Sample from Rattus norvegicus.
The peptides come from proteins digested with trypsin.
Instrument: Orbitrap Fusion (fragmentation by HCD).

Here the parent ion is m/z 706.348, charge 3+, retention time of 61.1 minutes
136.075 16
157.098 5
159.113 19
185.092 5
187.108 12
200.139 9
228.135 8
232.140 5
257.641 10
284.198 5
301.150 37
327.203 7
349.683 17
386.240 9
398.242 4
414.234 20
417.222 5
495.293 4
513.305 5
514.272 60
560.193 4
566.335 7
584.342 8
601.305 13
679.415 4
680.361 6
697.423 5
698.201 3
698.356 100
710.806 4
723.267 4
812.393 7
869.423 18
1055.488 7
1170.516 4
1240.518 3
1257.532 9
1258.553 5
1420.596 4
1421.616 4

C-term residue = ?
R (arginine).

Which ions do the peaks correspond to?
232.140 [y2], 417.222 [y4], 514.272 [y5], 257.641 [y5++], 601.305 [y6], 698.356 [y7], 349.683 [y7++], 812.393 [y8], 869.423 [y9], 1055.488 [y11], 1170.516 [y12], 1257.532 [y13], 1420.596 [y14], 710.806 [y14++], 187.108 [b2], 301.150 [b3], 414.234 [b4], 513.305 [b5], 584.342 [b6], 697.423 [b7], 1240.518 [y13-NH3], 495.293 [b5-H2O], 566.335 [b6-H2O], 679.415 [b7-H2O], 159.113 [a2], 386.240 [a4], 157.098 [PS-CO internal], 185.092 [PS internal], 200.139 [NI-CO internal], 228.135 [NI internal], 284.198 [IVA internal], 327.203 [VNI internal], 398.242 [NIVA internal], 136.075 [imm Y]

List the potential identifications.
SVNIVALYSDGEGNPSPGQGR
ID confidence: 99%

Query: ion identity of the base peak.
m/z 698.356 is y7: the last 7 residues (PSPGQGR), charge 1+.

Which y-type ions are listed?
y2, y4, y5, y6, y7, y8, y9, y11, y12, y13 and y14.